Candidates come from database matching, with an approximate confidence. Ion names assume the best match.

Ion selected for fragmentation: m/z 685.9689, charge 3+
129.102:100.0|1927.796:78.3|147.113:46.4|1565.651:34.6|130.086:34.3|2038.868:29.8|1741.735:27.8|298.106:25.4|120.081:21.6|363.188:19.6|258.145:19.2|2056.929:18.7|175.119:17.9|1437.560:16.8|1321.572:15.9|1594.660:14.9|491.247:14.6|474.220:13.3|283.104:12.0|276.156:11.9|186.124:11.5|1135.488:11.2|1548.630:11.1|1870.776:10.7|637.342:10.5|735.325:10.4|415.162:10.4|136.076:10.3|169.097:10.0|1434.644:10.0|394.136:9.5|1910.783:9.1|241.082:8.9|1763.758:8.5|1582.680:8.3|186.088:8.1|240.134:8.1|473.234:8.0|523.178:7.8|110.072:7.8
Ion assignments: 147.113 = y1 +K; 276.156 = y2 +E; 363.188 = y3 +S; 491.247 = y4 +Q; 1135.488 = y9; 1434.644 = y12 +IAD; 1594.660 = y13 +C(+57.02); 1741.735 = y14 +F; 1870.776 = y15 +E; 1927.796 = y16 +G; 186.124 = b2 +KG; 1565.651 = b13; 129.102 = y1-H2O; 130.086 = y1-NH3; 258.145 = y2-H2O; 473.234 = y4-H2O; 474.220 = y4-NH3; 1910.783 = y16-NH3; 169.097 = b2-NH3; 1548.630 = b13-NH3; 120.081 = imm(F)
Rank 1: KGEFC(+57.02)IADREDEDQSEK
Est. probability: 0.99
Mods: carbamidomethylation on C5; Molecular formula: C83H130N24O35S; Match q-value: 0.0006; Neutral mass: 2054.885 Da; Stretches of unproven order: I6-D8, R9-D13

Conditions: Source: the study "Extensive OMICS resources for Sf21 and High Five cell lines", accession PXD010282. Organisms in this study: Spodoptera frugiperda and Trichoplusia ni. Sample conditions: strain: Sf21; material: cells; extract: tryptic peptides, high pH reversed-phase prefractionated; method: MaxQuant Andromeda peak list, HCD FTMS. Protein digestion was performed with trypsin. Multiply charged fragments may be listed at their singly charged m/z, since the data were charge-deconvoluted.